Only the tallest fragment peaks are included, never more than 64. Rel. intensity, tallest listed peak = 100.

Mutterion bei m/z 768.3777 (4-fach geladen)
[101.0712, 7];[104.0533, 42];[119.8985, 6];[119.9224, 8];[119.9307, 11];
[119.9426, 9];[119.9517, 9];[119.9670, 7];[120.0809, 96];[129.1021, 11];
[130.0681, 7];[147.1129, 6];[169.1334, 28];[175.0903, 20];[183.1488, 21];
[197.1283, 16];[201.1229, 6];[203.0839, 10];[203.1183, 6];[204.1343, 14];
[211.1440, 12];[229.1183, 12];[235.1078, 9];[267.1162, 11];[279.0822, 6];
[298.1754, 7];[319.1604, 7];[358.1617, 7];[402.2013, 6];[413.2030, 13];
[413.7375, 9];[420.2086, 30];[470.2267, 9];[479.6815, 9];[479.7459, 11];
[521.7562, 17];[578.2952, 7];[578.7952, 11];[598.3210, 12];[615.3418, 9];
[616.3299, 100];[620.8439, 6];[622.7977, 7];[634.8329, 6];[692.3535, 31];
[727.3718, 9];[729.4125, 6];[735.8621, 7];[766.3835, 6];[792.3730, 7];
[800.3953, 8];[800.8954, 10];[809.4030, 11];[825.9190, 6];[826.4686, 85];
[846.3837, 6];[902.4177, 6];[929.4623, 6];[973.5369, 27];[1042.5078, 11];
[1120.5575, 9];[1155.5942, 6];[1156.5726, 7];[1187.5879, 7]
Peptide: MAPVGTDKELSDLLDFSMM[Oxidation]FPLPVTN[Deamidated]GK (confidence 65%); or MAPVGTDKELSDLLDFSM[Oxidation]MFPLPVTN[Deamidated]GK (confidence 20%)
Fragment matches (first sequence):
104.0533 → immonium M
120.0809 → immonium F
129.1021 → y1-H2O
147.1129 → y1
169.1334 → internal PV-CO
175.0903 → a2
183.1488 → internal PL-CO
197.1283 → internal PV
201.1229 → internal LS
203.0839 → b2
204.1343 → y2
211.1440 → internal PL
229.1183 → internal DL
235.1078 → internal FS
279.0822 → internal MM[Oxidation]
298.1754 → internal PVT
319.1604 → y3
402.2013 → y4-H2O
413.2030 → internal PVTN[Deamidated]
413.7375 → y8++
420.2086 → y4
470.2267 → internal PVGTD
598.3210 → y6-H2O
616.3299 → y6
622.7977 → b12++
727.3718 → b14-NH3++
729.4125 → y7
800.3953 → b8
826.4686 → y8
973.5369 → y9
1120.5575 → y10

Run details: organism=Homo sapiens. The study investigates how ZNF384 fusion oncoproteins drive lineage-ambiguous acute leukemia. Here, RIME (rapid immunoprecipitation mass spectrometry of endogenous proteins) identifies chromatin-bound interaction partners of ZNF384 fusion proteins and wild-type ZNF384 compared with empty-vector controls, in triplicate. Proteins were proteolysed with trypsin. Run on Q Exactive, fragmented with HCD.